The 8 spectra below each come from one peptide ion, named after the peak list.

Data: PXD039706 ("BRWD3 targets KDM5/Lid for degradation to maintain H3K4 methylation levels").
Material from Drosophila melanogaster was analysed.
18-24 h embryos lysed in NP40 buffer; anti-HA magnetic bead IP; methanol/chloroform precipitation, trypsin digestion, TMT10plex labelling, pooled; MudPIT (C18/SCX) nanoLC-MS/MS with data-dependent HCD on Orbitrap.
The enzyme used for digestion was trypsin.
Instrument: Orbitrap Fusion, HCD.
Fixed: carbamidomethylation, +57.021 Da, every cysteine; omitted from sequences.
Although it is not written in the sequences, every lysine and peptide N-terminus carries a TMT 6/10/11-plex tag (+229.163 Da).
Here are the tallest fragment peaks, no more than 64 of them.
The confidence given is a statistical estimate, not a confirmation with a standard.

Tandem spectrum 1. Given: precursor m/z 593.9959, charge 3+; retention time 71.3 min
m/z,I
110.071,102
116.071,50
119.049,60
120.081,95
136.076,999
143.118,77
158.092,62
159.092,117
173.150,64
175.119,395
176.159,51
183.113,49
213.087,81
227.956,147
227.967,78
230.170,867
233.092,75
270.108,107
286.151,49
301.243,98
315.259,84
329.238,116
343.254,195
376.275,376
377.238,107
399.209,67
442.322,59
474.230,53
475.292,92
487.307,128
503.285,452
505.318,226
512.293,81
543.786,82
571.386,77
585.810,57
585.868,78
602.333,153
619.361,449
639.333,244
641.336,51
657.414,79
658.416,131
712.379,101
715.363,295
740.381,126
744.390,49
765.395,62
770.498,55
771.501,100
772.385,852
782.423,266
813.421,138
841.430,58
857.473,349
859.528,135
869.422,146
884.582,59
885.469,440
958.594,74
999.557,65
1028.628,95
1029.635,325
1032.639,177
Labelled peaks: 376.275 -> y(1) +K, 505.318 -> y(2) +E, 619.361 -> y(3) +N, 782.423 -> y(4) +Y, 343.254 -> b(1) +L, 503.285 -> b(2) +C, 715.363 -> b(4) +PD, 772.385 -> b(5) +G, 885.469 -> b(6) +L, 487.307 -> y(2)-18, 602.333 -> y(3)-17, 765.395 -> y(4)-17, 315.259 -> a(1), 475.292 -> a(2), 744.390 -> a(5), 857.473 -> a(6), 213.087 -> int. PD, 270.108 -> int. PDG, 136.076 -> imm Y, 230.170 -> intact tag
Proposed sequence: LCPDGLLYNEK
Estimated confidence: 0.99
Not ruled out: n/a

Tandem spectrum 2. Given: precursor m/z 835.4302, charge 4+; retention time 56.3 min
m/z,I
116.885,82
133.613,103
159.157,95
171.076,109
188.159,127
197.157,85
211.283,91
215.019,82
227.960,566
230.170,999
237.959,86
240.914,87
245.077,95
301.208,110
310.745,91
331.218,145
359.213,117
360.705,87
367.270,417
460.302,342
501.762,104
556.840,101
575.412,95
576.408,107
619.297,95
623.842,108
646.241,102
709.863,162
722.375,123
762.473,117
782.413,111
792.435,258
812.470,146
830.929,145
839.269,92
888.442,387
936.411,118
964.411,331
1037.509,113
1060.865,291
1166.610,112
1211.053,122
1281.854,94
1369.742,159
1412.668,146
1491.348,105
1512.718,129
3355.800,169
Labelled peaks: 367.270 -> y(2)(2+) +KK, 460.302 -> y(4)(2+) +AD, 782.413 -> y(10)(2+), 792.435 -> y(15)(3+), 359.213 -> b(1) +E, 619.297 -> b(3) +ME, 964.411 -> b(6) +TDE, 709.863 -> b(8)(2+) +PK, 830.929 -> b(10)(2+) +IE, 888.442 -> b(11)(2+) +D, 331.218 -> a(1), 936.411 -> a(6), 812.470 -> int. PKIED, 230.170 -> intact tag
Proposed sequence: EMETDEPKIEDVGEDEDADKK
Estimated confidence: 0.90
Not ruled out: n/a

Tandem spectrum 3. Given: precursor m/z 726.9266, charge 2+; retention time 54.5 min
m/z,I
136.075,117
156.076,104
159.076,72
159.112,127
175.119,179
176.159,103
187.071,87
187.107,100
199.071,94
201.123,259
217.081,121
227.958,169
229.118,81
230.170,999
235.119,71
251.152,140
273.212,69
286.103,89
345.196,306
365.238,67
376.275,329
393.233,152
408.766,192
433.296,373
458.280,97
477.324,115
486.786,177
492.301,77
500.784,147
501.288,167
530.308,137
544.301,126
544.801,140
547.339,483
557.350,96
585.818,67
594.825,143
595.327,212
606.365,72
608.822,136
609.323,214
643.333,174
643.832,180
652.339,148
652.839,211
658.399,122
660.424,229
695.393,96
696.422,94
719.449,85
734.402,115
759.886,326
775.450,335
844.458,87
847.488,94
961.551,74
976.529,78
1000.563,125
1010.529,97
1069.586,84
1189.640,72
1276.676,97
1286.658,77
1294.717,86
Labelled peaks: 376.275 -> y(1) +K, 477.324 -> y(2) +T, 606.365 -> y(3) +E, 719.449 -> y(4) +L, 961.551 -> y(6) +NQ, 393.233 -> b(1) +Y, 492.301 -> b(2) +V, 734.402 -> b(4) +NQ, 847.488 -> b(5) +L, 976.529 -> b(6) +E, 365.238 -> a(1), 136.075 -> imm Y, 230.170 -> intact tag
Proposed sequence: YVNQLETK
Estimated confidence: 0.90
Not ruled out: n/a

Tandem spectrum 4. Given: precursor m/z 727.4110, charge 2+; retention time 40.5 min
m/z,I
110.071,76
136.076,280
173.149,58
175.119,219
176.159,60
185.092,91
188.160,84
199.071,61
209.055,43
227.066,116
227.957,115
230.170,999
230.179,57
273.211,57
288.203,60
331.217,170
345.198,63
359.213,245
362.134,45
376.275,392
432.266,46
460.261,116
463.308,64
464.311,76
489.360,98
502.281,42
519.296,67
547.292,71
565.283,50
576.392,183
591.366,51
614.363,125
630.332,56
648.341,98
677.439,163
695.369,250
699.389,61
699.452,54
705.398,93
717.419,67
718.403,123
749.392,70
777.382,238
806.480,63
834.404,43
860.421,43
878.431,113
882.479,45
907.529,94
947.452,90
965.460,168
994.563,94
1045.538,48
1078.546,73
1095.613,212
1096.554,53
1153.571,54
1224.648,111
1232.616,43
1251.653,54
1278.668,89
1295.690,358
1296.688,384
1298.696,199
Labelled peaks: 376.275 -> y(1) +K, 489.360 -> y(2) +L, 576.392 -> y(3) +S, 677.439 -> y(4) +T, 806.480 -> y(5) +E, 907.529 -> y(6) +T, 994.563 -> y(7) +S, 1095.613 -> y(8) +T, 359.213 -> b(1) +E, 460.261 -> b(2) +T, 547.292 -> b(3) +S, 648.341 -> b(4) +T, 777.382 -> b(5) +E, 878.431 -> b(6) +T, 965.460 -> b(7) +S, 1078.546 -> b(8) +L, 630.332 -> b(4)-18, 860.421 -> b(6)-18, 947.452 -> b(7)-18, 331.217 -> a(1), 432.266 -> a(2), 519.296 -> a(3), 749.392 -> a(5), 718.403 -> precursor-18(2+), 230.170 -> intact tag
Proposed sequence: ETSTETSLK
Estimated confidence: 0.99
Not ruled out: n/a

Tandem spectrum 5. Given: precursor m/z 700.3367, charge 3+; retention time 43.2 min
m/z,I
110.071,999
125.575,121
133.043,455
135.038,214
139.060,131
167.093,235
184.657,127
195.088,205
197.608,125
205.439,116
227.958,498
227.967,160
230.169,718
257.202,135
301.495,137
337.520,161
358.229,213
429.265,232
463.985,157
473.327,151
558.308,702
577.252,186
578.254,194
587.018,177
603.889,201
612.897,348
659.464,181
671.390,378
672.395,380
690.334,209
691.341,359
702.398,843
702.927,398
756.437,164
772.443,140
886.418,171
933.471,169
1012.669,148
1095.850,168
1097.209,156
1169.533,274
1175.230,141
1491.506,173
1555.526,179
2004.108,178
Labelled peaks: 577.252 -> y(5), 690.334 -> y(6) +L, 358.229 -> b(1) +Q, 429.265 -> b(2) +A, 558.308 -> b(3) +E, 671.390 -> b(4) +I, 772.443 -> b(5) +T, 110.071 -> imm H, 133.043 -> imm C(cam), 230.169 -> intact tag
Proposed sequence: QAEITCPGEGHLCANGR
Estimated confidence: 0.90
Not ruled out: n/a

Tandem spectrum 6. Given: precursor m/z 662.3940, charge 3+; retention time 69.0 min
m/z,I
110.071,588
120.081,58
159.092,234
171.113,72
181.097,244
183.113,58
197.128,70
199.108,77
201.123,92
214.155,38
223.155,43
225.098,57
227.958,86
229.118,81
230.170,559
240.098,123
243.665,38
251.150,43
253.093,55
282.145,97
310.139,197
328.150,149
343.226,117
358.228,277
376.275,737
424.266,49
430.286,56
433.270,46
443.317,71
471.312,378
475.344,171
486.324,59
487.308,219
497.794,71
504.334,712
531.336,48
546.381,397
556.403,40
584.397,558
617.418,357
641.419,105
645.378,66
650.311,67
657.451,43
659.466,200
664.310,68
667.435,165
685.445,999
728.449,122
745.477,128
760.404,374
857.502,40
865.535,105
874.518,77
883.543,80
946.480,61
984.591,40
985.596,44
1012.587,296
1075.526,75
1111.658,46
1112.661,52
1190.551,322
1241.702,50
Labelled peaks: 376.275 -> y(1) +K, 504.334 -> y(2) +Q, 617.418 -> y(3) +L, 745.477 -> y(4) +Q, 874.518 -> y(5) +E, 358.228 -> b(1) +Q, 471.312 -> b(2) +I, 584.397 -> b(3) +L, 685.445 -> b(4) +T, 883.543 -> b(6) +PT, 1012.587 -> b(7) +E, 1111.658 -> b(8) +V, 486.324 -> y(2)-18, 487.308 -> y(2)-17, 728.449 -> y(4)-17, 667.435 -> b(4)-18, 865.535 -> b(6)-18, 443.317 -> a(2), 556.403 -> a(3), 657.451 -> a(4), 984.591 -> a(7), 171.113 -> int. TP-28, 181.097 -> int. TP-18, 199.108 -> int. TP, 201.123 -> int. EV-28, 229.118 -> int. EV, 310.139 -> int. PTE-18, 328.150 -> int. PTE, 230.170 -> intact tag, 985.596 -> a(7) isotope, 1112.661 -> b(8) isotope
Proposed sequence: QILTPTEVEQLQK
Estimated confidence: 0.99
Not ruled out: n/a

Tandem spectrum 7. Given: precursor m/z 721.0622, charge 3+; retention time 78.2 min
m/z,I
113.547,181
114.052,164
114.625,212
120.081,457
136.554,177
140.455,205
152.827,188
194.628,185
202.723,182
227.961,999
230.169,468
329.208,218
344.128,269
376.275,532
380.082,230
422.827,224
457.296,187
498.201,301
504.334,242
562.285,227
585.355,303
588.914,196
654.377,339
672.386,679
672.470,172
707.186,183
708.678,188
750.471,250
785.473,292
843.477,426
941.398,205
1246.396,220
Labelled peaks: 376.275 -> y(1) +K, 504.334 -> y(2) +Q, 750.471 -> y(4) +FV, 457.296 -> b(2) +NL, 585.355 -> b(3) +Q, 672.386 -> b(4) +S, 785.473 -> b(5) +L, 654.377 -> b(4)-18, 344.128 -> int. PMD, 498.201 -> int. PGPMD, 120.081 -> imm F, 230.169 -> intact tag
Proposed sequence: NLQSLPGPMDEFVQK
Estimated confidence: 0.99
Not ruled out: n/a

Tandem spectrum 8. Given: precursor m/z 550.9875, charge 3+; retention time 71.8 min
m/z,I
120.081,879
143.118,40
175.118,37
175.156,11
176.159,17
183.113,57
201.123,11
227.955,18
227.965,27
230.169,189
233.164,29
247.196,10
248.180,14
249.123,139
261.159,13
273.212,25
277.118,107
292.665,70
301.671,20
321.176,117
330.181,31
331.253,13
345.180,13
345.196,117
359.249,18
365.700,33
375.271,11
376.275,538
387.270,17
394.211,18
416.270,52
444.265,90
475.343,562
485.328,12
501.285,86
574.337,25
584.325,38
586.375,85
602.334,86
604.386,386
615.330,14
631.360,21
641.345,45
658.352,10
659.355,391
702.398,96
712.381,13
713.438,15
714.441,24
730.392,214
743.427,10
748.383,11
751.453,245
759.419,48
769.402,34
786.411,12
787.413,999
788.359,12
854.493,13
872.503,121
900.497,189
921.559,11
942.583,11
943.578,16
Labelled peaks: 376.275 -> y(1) +K, 475.343 -> y(2) +V, 604.386 -> y(3) +E, 751.453 -> y(4) +F, 921.559 -> y(6) +GL, 345.196 -> b(1) +D, 444.265 -> b(2) +V, 501.285 -> b(3) +G, 602.334 -> b(4) +T, 659.355 -> b(5) +G, 730.392 -> b(6) +A, 787.413 -> b(7) +G, 900.497 -> b(8) +L, 359.249 -> y(1)-17, 586.375 -> y(3)-18, 584.325 -> b(4)-18, 641.345 -> b(5)-18, 712.381 -> b(6)-18, 769.402 -> b(7)-18, 416.270 -> a(2), 574.337 -> a(4), 631.360 -> a(5), 702.398 -> a(6), 759.419 -> a(7), 872.503 -> a(8), 233.164 -> int. LF-28, 249.123 -> int. FE-28, 261.159 -> int. LF, 277.118 -> int. FE, 120.081 -> imm F, 230.169 -> intact tag
Proposed sequence: DVGTGAGLFEVK
Estimated confidence: 0.99
Not ruled out: n/a